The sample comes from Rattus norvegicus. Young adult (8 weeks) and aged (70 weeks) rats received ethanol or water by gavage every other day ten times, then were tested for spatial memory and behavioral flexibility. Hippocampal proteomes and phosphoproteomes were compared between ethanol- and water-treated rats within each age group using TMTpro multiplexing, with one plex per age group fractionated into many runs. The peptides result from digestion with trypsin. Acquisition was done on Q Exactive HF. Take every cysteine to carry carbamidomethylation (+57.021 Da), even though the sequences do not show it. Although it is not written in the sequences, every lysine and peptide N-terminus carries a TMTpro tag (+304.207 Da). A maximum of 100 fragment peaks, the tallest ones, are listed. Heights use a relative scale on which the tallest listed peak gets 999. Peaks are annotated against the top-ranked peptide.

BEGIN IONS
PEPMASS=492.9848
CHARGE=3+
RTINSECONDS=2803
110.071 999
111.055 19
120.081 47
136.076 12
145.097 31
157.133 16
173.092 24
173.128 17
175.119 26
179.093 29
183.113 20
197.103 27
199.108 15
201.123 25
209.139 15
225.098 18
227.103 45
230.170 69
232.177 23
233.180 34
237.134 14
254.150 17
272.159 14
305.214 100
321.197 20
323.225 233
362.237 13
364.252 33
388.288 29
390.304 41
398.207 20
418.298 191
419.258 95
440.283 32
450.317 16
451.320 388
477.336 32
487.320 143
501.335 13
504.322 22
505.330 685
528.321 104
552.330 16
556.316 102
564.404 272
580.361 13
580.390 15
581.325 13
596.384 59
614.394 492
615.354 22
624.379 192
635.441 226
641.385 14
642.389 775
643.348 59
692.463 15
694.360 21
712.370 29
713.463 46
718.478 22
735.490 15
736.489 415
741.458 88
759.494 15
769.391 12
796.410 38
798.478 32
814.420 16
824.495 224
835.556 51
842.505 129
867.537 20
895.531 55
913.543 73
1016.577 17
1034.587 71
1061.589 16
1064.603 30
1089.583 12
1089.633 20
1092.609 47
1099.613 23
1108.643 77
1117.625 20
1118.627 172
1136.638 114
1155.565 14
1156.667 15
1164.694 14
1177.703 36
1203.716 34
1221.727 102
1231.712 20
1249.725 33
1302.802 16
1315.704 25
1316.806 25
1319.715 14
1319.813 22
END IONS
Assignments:
- 451.320: y1
- 564.404: y2
- 635.441: y3
- 736.489: y4
- 835.556: y5
- 418.298: b1
- 505.330: b2
- 642.389: b3
- 741.458: b4
- 842.505: b5
- 913.543: b6
- 718.478: y4-H2O
- 487.320: b2-H2O
- 624.379: b3-H2O
- 824.495: b5-H2O
- 895.531: b6-H2O
- 390.304: a1
- 477.336: a2
- 614.394: a3
- 713.463: a4
- 145.097: int. TA-CO
- 173.092: int. TA
- 173.128: int. VT-CO
- 183.113: int. VT-H2O
- 197.103: int. SH-CO
- 201.123: int. VT
- 209.139: int. HV-CO
- 225.098: int. SH
- 237.134: int. HV
- 254.150: int. VTA-H2O
- 272.159: int. VTA
- 110.071: Imm-H
- 305.214: intact tag
Candidate peptides:
1. LSHVTALK, high
Chemical formula: C55[13C]14H119N13[15N]4O17
Error: +0.3 ppm
Matched intensity: 70%
Bonds covered: 7 of 7
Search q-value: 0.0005
Measured neutral mass: 1475.933 Da